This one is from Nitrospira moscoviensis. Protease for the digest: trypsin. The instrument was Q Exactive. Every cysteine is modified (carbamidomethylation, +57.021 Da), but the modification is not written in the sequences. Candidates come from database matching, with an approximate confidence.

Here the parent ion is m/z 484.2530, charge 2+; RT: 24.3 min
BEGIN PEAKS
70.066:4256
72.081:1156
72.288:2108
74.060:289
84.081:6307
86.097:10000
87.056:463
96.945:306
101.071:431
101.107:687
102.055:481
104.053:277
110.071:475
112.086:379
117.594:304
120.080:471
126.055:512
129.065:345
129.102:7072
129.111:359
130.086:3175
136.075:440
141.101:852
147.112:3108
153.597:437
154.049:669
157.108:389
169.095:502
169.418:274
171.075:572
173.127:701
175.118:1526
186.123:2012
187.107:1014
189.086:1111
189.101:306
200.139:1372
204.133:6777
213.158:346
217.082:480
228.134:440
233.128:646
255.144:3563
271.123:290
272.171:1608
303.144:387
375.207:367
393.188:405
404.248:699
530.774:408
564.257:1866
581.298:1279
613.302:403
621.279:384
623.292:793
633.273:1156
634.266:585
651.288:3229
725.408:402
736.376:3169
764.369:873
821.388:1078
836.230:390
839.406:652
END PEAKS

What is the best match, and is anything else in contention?
- RMFESIGK (prob. 0.99)

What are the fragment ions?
[(147.112, "y(1)"), (204.133, "y(2)"), (404.248, "y(4)"), (564.257, "b(4)"), (651.288, "b(5)"), (764.369, "b(6)"), (821.388, "b(7)"), (129.102, "y(1)-H2O"), (130.086, "y(1)-NH3"), (186.123, "y(2)-H2O"), (187.107, "y(2)-NH3"), (271.123, "b(2)-NH3"), (633.273, "b(5)-H2O"), (634.266, "b(5)-NH3"), (129.111, "a(1)"), (623.292, "a(5)"), (736.376, "a(6)"), (84.081, "Imm-K-NH3"), (86.097, "Imm-L/I"), (101.107, "Imm-K"), (102.055, "Imm-E"), (104.053, "Imm-M"), (112.086, "Imm-R-NH3"), (120.080, "Imm-F")]

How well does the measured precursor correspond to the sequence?
Against the calculated m/z of 484.2551, the error is -4.4 ppm.